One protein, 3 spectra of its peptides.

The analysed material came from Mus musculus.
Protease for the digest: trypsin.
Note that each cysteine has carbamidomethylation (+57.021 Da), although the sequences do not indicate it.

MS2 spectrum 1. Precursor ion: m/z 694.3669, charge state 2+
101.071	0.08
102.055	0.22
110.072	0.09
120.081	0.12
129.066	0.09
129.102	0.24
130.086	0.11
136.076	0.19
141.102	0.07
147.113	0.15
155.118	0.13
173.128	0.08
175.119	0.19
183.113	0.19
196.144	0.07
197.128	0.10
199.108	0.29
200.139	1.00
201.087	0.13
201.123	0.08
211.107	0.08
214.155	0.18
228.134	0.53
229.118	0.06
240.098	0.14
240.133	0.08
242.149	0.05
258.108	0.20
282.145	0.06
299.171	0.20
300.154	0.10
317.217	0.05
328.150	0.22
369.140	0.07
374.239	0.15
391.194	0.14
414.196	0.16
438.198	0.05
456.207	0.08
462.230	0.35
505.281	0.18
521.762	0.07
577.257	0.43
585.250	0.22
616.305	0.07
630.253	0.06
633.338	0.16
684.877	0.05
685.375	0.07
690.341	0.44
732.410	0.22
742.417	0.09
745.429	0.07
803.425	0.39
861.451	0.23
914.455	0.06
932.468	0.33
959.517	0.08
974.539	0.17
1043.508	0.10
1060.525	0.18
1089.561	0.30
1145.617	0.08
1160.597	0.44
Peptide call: NLADLEVQMGAVK
Reliability: very high
Annotation: 147.113: y1; 317.217: y3; 374.239: y4; 505.281: y5; 633.338: y6; 732.410: y7; 861.451: y8; 974.539: y9; 1089.561: y10; 1160.597: y11; 228.134: b2; 299.171: b3; 414.196: b4; 129.102: y1-18; 130.086: y1-17; 211.107: b2-17; 282.145: b3-17; 200.139: a2; 300.154: internal LAD; 101.071: Q immonium; 102.055: E immonium

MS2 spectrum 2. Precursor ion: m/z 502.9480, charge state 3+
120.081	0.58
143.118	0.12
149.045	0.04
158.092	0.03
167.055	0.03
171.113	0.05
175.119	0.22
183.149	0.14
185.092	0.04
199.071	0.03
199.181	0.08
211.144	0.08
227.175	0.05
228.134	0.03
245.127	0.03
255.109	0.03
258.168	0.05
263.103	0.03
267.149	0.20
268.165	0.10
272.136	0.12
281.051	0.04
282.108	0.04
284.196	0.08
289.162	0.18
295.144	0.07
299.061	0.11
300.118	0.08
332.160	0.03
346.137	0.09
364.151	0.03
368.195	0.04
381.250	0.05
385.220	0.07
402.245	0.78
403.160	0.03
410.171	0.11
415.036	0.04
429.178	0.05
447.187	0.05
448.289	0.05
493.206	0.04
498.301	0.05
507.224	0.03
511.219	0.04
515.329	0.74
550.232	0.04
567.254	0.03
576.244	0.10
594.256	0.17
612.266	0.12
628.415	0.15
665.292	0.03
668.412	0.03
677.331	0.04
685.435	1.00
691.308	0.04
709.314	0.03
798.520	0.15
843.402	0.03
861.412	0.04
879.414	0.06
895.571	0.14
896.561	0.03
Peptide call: FFDTTPLGLILNR
Reliability: very high
Annotation: 175.119: y1; 289.162: y2; 402.245: y3; 515.329: y4; 258.168: y4^2; 628.415: y5; 685.435: y6; 798.520: y7; 895.571: y8; 448.289: y8^2; 295.144: b2; 410.171: b3; 511.219: b4; 612.266: b5; 709.314: b6; 158.092: y1-17; 272.136: y2-17; 385.220: y3-17; 498.301: y4-17; 668.412: y6-17; 493.206: b4-18; 594.256: b5-18; 691.308: b6-18; 861.412: b8-18; 267.149: a2; 143.118: internal LG-28; 171.113: internal LG; 183.149: internal PL-28; 199.181: internal LI-28; 211.144: internal PL; 227.175: internal LI; 228.134: internal LN; 263.103: internal FD; 268.165: internal PLG; 284.196: internal LGL; 346.137: internal FDT-18; 364.151: internal FDT; 381.250: internal PLGL; 120.081: F immonium

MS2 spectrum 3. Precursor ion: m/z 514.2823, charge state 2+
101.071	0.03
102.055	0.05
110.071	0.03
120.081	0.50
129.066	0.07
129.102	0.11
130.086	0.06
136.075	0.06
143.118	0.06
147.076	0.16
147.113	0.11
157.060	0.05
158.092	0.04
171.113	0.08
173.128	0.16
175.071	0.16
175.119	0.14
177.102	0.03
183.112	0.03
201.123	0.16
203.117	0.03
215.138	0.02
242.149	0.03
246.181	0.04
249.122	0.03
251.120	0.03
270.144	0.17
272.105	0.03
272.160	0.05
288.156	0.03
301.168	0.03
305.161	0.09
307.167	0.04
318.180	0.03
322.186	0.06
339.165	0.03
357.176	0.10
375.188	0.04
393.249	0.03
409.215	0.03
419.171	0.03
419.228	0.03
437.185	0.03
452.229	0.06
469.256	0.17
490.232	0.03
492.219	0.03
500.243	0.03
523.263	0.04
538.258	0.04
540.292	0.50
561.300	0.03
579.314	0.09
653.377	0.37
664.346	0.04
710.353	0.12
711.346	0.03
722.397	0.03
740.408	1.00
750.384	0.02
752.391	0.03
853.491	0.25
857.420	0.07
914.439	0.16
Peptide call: SSLSLAFFR
Reliability: very high
Annotation: 175.119: y1; 322.186: y2; 469.256: y3; 540.292: y4; 653.377: y5; 740.408: y6; 853.491: y7; 175.071: b2; 288.156: b3; 375.188: b4; 158.092: y1-17; 305.161: y2-17; 452.229: y3-17; 523.263: y4-17; 722.397: y6-18; 157.060: b2-18; 270.144: b3-18; 357.176: b4-18; 147.076: a2; 173.128: internal SL-28; 183.112: internal SL-18; 201.123: internal SL; 272.160: internal SLA; 419.228: internal SLAF; 120.081: F immonium

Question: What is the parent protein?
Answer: ATP-binding cassette sub-family C member 9 (Abcc9, P70170).